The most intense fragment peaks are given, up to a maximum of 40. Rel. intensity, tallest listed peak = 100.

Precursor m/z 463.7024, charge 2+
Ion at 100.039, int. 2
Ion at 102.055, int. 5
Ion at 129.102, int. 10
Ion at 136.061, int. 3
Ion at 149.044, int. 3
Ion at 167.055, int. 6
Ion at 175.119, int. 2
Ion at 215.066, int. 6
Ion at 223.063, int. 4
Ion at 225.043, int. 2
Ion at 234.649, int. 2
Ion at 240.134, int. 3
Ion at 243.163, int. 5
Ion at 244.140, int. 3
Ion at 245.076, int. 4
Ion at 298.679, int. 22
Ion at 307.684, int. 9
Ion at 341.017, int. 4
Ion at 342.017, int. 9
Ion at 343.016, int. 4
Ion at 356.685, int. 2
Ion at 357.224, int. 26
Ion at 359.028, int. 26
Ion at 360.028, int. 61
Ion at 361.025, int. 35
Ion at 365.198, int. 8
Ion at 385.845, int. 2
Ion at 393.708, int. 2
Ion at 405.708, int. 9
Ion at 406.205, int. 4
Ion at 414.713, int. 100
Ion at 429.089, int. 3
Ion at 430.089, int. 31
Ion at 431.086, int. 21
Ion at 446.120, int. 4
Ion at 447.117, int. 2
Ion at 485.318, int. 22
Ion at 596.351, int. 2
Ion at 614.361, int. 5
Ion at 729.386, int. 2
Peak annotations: 175.12 y1 +R; 356.69 y5 2+; 100.04 b1 +[Acetyl]-G; 215.07 b2 +D; 244.14 y2-H3PO4; 357.22 y3-H3PO4; 485.32 y4-H3PO4; 243.16 y4-H3PO4 2+; 614.36 y5-H3PO4; 307.68 y5-H3PO4 2+; 729.39 y6-H3PO4; 365.20 y6-H3PO4 2+; 414.71 prec-H3PO4 2+; 245.08 internal DE; 102.06 E immonium
Proposed peptides: {"[Acetyl]-GDEKLS[Phospho]R": "99%"}
PTMs: acetylation on the N-terminus and phosphorylation on S6; Theoretical neutral mass: 925.3906 Da; Matched intensity: 42%; Order not shown by the fragments: E3-S6

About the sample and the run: Species listed for the study: Saccharomyces cerevisiae and Homo sapiens. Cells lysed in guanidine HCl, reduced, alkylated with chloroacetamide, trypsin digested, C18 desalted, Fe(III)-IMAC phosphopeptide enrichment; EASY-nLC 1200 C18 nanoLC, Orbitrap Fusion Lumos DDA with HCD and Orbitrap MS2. Sample details: extract: phosphopeptides (Fe(III)-IMAC enrichment). For these measurements the instrument was Orbitrap Fusion Lumos.